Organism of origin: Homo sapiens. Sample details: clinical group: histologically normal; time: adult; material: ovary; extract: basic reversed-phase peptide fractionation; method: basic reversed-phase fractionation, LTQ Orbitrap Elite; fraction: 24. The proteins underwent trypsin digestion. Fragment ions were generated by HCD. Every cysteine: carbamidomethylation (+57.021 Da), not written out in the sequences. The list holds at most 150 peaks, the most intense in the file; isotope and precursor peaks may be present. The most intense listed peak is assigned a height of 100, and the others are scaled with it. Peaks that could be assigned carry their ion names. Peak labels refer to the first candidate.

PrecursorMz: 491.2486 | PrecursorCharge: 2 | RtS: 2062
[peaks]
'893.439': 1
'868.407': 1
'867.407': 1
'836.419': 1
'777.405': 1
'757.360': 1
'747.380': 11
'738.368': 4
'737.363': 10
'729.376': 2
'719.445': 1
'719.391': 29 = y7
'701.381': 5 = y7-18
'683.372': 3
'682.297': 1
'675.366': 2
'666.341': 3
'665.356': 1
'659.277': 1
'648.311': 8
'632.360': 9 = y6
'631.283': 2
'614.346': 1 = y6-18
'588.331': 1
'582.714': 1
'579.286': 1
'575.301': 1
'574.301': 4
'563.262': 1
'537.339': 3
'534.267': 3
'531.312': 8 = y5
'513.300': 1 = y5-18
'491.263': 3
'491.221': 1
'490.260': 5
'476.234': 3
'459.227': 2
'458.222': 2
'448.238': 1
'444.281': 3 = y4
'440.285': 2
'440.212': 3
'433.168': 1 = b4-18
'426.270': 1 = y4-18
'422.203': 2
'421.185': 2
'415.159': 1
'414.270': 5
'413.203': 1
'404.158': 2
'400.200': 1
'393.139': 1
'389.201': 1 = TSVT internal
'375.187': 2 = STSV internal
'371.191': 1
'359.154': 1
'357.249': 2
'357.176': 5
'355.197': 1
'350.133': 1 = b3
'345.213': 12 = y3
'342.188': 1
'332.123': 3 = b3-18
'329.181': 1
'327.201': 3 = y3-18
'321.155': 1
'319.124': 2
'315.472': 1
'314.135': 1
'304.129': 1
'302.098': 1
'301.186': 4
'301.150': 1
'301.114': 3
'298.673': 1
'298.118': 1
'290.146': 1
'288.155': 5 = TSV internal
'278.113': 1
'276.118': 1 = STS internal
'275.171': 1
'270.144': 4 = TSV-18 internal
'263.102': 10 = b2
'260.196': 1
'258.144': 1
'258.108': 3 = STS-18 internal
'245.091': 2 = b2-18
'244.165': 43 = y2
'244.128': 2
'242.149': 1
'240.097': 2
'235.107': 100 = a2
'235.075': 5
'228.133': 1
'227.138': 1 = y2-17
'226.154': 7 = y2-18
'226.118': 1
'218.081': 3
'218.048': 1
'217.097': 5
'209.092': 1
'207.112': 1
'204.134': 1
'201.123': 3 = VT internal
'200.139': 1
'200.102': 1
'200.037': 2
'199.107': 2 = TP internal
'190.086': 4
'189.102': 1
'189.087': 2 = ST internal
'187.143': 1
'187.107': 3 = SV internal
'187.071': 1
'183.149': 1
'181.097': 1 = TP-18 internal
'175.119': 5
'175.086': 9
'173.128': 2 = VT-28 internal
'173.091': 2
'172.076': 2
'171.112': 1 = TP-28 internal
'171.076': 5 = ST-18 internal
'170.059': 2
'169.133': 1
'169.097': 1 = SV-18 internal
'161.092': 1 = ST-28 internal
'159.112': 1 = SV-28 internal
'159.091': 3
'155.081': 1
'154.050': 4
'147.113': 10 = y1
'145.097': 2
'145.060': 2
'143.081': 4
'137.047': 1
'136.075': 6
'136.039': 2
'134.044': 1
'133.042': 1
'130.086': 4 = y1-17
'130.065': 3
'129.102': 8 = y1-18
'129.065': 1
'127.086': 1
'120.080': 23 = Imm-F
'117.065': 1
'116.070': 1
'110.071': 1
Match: DFSTSVTPK - 99%
Modified residues: none | Error: +1.2 ppm | Explained intensity: 59% | Backbone bonds with an ion: 7 of 8 | Source protein: Laminin subunit alpha-4 (LAMA4, Q16363) | Location: 1715-1723 | Organism: Homo sapiens | Residues whose order the peaks leave open: D1-F2